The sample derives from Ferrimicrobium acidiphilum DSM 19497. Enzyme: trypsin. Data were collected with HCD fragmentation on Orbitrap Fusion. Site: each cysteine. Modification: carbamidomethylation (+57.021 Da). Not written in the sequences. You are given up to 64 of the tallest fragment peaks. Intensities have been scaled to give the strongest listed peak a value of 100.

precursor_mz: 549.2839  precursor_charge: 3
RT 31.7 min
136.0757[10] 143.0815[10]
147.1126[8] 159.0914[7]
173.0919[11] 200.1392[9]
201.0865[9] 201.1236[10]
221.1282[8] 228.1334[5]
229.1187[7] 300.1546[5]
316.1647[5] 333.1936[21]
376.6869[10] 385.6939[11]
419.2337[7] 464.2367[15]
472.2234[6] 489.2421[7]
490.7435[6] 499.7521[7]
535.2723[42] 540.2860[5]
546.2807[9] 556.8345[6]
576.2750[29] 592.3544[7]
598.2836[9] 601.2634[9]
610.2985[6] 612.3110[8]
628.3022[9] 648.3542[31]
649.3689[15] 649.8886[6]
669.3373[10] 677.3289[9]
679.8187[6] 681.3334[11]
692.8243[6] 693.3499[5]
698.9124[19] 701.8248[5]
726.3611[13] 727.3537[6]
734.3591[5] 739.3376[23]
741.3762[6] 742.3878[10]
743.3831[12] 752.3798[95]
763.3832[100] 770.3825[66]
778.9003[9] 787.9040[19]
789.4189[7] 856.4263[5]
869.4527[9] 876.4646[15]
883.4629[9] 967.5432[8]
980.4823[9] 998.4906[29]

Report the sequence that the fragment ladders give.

The neutral mass of the precursor (m/z 549.2839, 3+) is 1644.830 Da.

The y series is read from the C-terminus and starts from water plus a proton (19.018):
y1 147.1126: +128.0948 = K
y2 333.1936: +186.0810 = W
y3 464.2367: +131.0431 = M
y4 535.2723: +71.0356 = A
y5 648.3542: +113.0819 = L/I
y6 763.3832: +115.0290 = D
y7 876.4646: +113.0814 = L/I
Between the last y ion and the whole peptide (MH+): 769.37 = an open gap

Stepping through the b ions from the N-terminus, beginning from a proton (1.007):
b2 143.0815: +142.0742 = a mass that would fit A + A
b? 612.3110: +469.2295 = an open gap
b? 669.3373: +57.0263 = G
b? 770.3825: +101.0452 = T
b? 883.4629: +113.0804 = L/I
b? 998.4906: +115.0277 = D

That gives <142.0742><469.2295>GTLDLAMWK; these steps do not settle the rest. L = Leu or Ile.

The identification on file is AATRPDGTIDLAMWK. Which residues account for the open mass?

142.0742: AA, 142.074 by calculation
469.2295: TRPD, 469.228 by calculation
Its calculated mass is 1644.829 Da, and the precursor gives 1644.830.

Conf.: very high, 99%
Ions assigned: {"b2": 143.0815, "y1": 147.1126, "imm. W": 159.0914, "internal-AT": 173.0919, "internal-ID-CO": 201.1236, "internal-ID": 229.1187, "internal-DLA": 300.1546, "y2-NH3": 316.1647, "y2": 333.1936, "b8-H2O++": 376.6869, "b8++": 385.6939, "y3": 464.2367, "b10-H2O++": 490.7435, "b10++": 499.7521, "y4": 535.2723, "b6": 612.3110, "y5": 648.3542, "b7": 669.3373, "y12-NH3++": 693.3499, "a8": 742.3878, "y13-H2O++": 743.3831, "y13++": 752.3798, "y6": 763.3832, "b8": 770.3825, "y14-H2O++": 778.9003, "y14++": 787.9040, "y7": 876.4646, "b9": 883.4629, "b10-H2O": 980.4823, "b10": 998.4906}